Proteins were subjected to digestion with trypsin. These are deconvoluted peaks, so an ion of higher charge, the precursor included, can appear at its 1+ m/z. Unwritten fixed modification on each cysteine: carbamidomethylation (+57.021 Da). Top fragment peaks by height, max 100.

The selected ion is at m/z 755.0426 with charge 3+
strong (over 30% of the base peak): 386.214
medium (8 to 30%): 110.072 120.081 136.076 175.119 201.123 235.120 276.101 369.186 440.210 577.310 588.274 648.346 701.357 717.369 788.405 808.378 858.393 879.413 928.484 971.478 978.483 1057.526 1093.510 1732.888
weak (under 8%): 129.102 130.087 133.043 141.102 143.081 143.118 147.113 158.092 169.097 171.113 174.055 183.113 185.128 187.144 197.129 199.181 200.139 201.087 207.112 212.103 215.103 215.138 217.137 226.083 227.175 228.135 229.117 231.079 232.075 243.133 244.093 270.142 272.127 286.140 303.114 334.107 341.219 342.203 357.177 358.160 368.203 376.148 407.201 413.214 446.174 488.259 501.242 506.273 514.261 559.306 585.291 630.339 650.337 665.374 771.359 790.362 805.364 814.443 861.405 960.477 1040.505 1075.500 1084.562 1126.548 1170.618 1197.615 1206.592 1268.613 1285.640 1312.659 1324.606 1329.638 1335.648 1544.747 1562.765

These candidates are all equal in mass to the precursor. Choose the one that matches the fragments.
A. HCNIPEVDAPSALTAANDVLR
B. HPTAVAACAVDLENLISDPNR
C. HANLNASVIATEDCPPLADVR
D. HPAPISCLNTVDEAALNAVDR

B; HPTAVAACAVDLENLISDPNR.

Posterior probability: 99%
Peak identities: immonium H (110.07) | immonium C(cam) (133.04) | internal AA (143.08) | internal AV-CO (143.12) | y1-NH3 (158.09) | internal AV (171.11) | y1 (175.12) | internal IS-H2O (183.11) | internal LI-CO (199.18) | internal NL-CO (200.14) | internal IS (201.12) | internal PN (212.10) | internal VD (215.10) | internal LE-CO (215.14) | internal EN-H2O (226.08) | internal LI (227.18) | internal NL (228.14) | internal DL (229.12) | internal AC (232.08) | b2 (235.12) | internal LE (243.13) | internal EN (244.09) | internal PTA (270.14) | internal AVD (286.14) | internal AAC (303.11) | internal NLI (341.22) | internal LEN (357.18) | internal DLE (358.16) | y3-H2O (368.20) | y3-NH3 (369.19) | y3 (386.21) | b4 (407.20) | b9++ (440.21) | internal CAVD (446.17) | b5-H2O (488.26) | y4 (501.24) | b5 (506.27) | b6 (577.31) | y5 (588.27) | b7-H2O (630.34) | b7 (648.35) | y6 (701.36) | b8-H2O (790.36) | b8 (808.38) | y7 (814.44) | b9-H2O (861.41) | b9 (879.41) | y8 (928.48) | b10-H2O (960.48) | b10 (978.48) | y9-NH3 (1040.51) | y9 (1057.53) | b11-H2O (1075.50) | b11 (1093.51) | y10 (1170.62) | b12 (1206.59) | y11-NH3 (1268.61) | y11 (1285.64) | b13 (1335.65) | b15-H2O (1544.75) | b15 (1562.77)